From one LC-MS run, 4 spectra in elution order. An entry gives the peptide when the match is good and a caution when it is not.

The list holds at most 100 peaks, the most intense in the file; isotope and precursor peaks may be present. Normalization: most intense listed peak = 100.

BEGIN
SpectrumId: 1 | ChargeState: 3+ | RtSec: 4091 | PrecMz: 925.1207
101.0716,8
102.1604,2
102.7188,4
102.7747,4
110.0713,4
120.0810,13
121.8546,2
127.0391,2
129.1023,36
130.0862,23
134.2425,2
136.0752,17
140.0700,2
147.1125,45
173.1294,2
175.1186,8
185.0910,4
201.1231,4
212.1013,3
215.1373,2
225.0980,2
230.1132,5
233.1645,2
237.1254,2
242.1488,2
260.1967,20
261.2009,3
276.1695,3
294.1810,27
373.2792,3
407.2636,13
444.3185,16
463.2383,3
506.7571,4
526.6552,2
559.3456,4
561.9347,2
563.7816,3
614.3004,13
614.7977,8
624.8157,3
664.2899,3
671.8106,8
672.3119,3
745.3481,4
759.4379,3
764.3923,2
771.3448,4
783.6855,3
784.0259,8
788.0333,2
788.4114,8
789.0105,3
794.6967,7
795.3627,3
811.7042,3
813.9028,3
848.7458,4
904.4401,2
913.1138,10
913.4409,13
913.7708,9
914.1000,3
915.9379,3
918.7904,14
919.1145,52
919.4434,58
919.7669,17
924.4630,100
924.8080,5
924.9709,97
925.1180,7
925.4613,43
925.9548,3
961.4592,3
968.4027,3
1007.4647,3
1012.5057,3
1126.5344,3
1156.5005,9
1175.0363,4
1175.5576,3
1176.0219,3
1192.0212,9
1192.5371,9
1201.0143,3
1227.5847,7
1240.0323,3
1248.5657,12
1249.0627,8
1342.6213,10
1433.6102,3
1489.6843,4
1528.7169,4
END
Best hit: TGQIFKQ(+0.98)TYSKFDTNSHNDDALLK at M+1
Chance of being right: 0.40
Next best: TGQ(+0.98)IFKQTYSKFDTNSHNDDALLK at M+1 (0.35); TGQIFKQTYSKFDTNSHNDDALLK at M+2 (0.10)
Either deamidation, or the instrument picked a heavier isotope.
Protein match: Somatotropin (GH1, P01241)
Assigned peaks (top candidate): 919.4434 is precursor-NH3³⁺ iso1; 919.1145 is precursor-NH3³⁺; 147.1125 is y_1; 129.1023 is y_1-H2O; 130.0862 is y_1-NH3; 260.1967 is y_2; 136.0752 is imm Y; 444.3185 is y_4; 918.7904 is precursor-H2O³⁺; 614.3004 is y_11²⁺; 120.0810 is imm F; 1248.5657 is b_22-NH3²⁺; 1342.6213 is y_12; 1156.5005 is b_20-NH3²⁺; 1192.0212 is b_21-NH3²⁺; 788.4114 is y_7; 614.7977 is y_11²⁺ iso1; 1249.0627 is b_22-NH3²⁺ iso1; 101.0716 is imm Q; 671.8106 is y_12²⁺; 1227.5847 is y_11; 745.3481 is y_13²⁺; 1489.6843 is y_13; 559.3456 is y_5; 506.7571 is y_9²⁺; 1528.7169 is b_13-NH3; 110.0713 is imm H; 261.2009 is y_2 iso1; 1126.5344 is y_10; 672.3119 is y_12²⁺ iso1; 1012.5057 is y_9; 463.2383 is y_8²⁺; 915.9379 is b_16-NH3²⁺; 563.7816 is y_10²⁺; 276.1695 is int. FK; 373.2792 is y_3; 225.0980 is int. SH; 242.1488 is int. QI

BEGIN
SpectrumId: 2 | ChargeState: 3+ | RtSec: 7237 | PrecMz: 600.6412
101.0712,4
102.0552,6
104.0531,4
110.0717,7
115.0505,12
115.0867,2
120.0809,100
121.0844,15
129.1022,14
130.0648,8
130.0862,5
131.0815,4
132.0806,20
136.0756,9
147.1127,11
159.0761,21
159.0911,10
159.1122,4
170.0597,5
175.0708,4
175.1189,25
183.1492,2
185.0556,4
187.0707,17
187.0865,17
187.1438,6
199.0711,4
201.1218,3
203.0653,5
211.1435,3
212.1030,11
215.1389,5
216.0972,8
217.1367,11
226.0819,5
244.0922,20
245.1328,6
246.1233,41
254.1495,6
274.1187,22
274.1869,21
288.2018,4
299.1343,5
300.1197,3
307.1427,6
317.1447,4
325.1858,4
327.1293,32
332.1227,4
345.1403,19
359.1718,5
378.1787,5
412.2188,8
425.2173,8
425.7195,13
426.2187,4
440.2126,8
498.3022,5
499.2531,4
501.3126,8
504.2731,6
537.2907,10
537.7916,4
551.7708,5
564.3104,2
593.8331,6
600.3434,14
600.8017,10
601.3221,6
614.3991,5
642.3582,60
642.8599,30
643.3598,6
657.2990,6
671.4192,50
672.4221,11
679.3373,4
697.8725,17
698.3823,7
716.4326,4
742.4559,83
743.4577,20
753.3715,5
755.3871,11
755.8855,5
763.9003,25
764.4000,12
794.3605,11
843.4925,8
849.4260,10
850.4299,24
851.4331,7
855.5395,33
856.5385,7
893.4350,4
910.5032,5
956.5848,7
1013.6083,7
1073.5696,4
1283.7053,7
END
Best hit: SWNEPLYH(+57.02)LVTEVR
Chance of being right: 0.90
Protein match: Prolactin (PRL, P01236)
Assigned peaks: 642.3582 is y_10²⁺; 246.1233 is a_2; 642.8599 is y_10²⁺ iso1; 175.1189 is y_1; 763.9003 is y_12²⁺; 274.1187 is b_2; 274.1869 is y_2; 697.8725 is y_11-H2O²⁺; 764.4000 is y_12²⁺ iso1; 755.3871 is y_12-NH3²⁺; 159.0911 is imm W; 537.2907 is y_8²⁺; 136.0756 is imm Y; 110.0717 is imm H; 1283.7053 is y_10; 102.0552 is imm E; 504.2731 is y_4; 643.3598 is y_10²⁺ iso2; 593.8331 is y_9²⁺; 755.8855 is y_12-NH3²⁺ iso1; 910.5032 is y_7; 1073.5696 is y_8; 716.4326 is y_6; 537.7916 is y_8²⁺ iso1

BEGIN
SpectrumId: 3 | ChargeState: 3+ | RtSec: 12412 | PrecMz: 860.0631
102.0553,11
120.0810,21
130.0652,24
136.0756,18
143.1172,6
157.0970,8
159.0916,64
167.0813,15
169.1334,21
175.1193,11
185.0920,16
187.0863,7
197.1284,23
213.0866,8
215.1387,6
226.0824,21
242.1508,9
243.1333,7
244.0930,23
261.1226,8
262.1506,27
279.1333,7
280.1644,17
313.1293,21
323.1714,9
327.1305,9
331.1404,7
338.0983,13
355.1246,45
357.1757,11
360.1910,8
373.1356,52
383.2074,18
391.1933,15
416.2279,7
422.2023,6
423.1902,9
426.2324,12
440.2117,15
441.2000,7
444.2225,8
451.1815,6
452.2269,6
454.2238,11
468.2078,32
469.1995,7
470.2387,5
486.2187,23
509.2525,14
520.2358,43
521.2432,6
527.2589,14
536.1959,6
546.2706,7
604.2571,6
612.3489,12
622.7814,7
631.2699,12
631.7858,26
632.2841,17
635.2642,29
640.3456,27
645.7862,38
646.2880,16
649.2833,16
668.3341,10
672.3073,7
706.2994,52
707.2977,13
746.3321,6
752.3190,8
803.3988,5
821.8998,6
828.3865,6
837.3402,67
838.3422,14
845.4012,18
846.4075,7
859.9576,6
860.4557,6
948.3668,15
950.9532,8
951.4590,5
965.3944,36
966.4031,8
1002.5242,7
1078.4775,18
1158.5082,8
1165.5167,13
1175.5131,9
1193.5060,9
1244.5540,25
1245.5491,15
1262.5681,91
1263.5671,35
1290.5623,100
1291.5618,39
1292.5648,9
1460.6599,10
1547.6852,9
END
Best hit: no confident match

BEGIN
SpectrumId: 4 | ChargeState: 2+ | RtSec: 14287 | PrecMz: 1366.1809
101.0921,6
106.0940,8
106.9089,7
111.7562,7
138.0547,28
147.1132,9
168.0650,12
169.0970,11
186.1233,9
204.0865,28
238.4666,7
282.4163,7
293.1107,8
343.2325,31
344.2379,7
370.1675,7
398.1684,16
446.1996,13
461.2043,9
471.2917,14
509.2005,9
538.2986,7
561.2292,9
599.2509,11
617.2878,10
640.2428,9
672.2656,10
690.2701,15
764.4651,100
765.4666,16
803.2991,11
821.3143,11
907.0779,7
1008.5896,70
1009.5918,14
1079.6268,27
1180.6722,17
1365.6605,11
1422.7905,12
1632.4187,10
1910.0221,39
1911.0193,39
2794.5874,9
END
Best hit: N(+0.98)GGPAYEMPAFTAELTAPFPPVGAPVK at M+1
Chance of being right: 0.90
Protein match: Collagen alpha-1(VIII) chain (COL8A1, P27658)
Assigned peaks: 764.4651 is y_8; 1008.5896 is y_10; 1911.0193 is y_19 iso1; 1910.0221 is y_19; 343.2325 is y_3; 1079.6268 is y_11; 1180.6722 is y_12; 765.4666 is y_8 iso1; 398.1684 is b_5; 690.2701 is b_7; 1009.5918 is y_10 iso1; 471.2917 is y_5; 1422.7905 is y_14; 821.3143 is b_8; 803.2991 is b_8-H2O; 169.0970 is int. PA; 672.2656 is b_7-H2O; 617.2878 is int. PAFTAE; 461.2043 is int. PAYE; 147.1132 is y_1; 561.2292 is b_6; 293.1107 is int. YE; 538.2986 is int. PFPPV; 344.2379 is y_3 iso1

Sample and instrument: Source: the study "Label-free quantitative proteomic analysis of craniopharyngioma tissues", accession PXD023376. The sample comes from Homo sapiens. Conditions of this sample: material: tumor tissue; clinical group: adamantinomatous craniopharyngioma. Cleavage enzyme: trypsin. Instrument used: Q Exactive Plus. Fragmentation used: HCD.